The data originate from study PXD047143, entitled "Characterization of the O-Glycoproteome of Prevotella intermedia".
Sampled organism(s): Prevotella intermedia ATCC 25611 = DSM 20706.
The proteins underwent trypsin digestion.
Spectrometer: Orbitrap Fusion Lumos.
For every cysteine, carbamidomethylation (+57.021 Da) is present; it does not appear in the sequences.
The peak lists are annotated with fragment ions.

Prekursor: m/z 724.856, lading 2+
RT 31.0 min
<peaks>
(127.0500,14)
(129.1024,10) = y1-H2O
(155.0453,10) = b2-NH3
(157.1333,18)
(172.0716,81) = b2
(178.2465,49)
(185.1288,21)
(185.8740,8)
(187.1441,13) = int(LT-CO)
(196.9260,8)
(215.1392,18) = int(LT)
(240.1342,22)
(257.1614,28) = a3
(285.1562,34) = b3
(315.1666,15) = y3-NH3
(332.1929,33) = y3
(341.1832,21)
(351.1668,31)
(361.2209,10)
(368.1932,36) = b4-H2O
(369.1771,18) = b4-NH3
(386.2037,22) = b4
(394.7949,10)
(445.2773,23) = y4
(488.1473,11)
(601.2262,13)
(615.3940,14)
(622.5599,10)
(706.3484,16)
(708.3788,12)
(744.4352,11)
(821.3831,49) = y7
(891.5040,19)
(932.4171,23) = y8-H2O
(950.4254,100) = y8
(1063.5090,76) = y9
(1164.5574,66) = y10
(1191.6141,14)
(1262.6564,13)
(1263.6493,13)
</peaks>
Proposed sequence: GNLTIEDCTINAK - 0.99
Mods: only the fixed ones | Formula: C59H101N17O23S | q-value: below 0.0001 | Measured neutral mass: 1447.697 Da